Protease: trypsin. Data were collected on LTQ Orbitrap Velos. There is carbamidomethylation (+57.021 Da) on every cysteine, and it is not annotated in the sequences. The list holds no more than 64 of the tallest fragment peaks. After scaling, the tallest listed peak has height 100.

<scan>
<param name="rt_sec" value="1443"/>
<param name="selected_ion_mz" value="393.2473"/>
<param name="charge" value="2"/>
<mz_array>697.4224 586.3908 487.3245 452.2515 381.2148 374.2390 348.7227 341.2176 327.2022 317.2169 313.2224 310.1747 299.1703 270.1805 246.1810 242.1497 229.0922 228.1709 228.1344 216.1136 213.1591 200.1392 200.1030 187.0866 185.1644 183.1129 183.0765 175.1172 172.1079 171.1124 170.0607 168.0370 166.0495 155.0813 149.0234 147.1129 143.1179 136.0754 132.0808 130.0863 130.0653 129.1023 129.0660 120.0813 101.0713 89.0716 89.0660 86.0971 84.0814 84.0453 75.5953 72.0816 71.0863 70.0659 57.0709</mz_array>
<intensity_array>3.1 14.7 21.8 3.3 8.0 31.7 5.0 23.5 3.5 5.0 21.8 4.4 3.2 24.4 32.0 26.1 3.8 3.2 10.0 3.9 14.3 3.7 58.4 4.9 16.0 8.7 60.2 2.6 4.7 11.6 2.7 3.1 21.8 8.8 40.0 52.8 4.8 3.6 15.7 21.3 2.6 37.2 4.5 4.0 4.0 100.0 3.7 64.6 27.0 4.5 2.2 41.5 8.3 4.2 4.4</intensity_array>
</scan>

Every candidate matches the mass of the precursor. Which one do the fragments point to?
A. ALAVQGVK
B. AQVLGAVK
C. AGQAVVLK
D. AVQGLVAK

AQVLGAVK, choice B. Matching b and y ions: 2 for A, 8 for B, 2 for C and 5 for D.

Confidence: 0.99
Ions assigned: 72.0816: immonium V, 84.0453: immonium Q-NH3, 84.0814: immonium K-NH3, 86.0971: immonium L/I, 101.0713: immonium Q, 129.0660: GA internal, 129.1023: y1-H2O, 130.0863: y1-NH3, 143.1179: LG-CO internal, 147.1129: y1, 171.1124: LG internal, 172.1079: a2, 183.0765: b2-NH3, 185.1644: VL-CO internal, 200.1030: b2, 200.1392: QV-CO internal, 213.1591: VL internal, 228.1344: QV internal, 228.1709: y2-H2O, 242.1497: LGA internal, 246.1810: y2, 270.1805: VLG internal, 299.1703: b3, 317.2169: y3, 341.2176: QVL internal, 374.2390: y4, 452.2515: b5-NH3, 487.3245: y5, 586.3908: y6, 697.4224: y7-NH3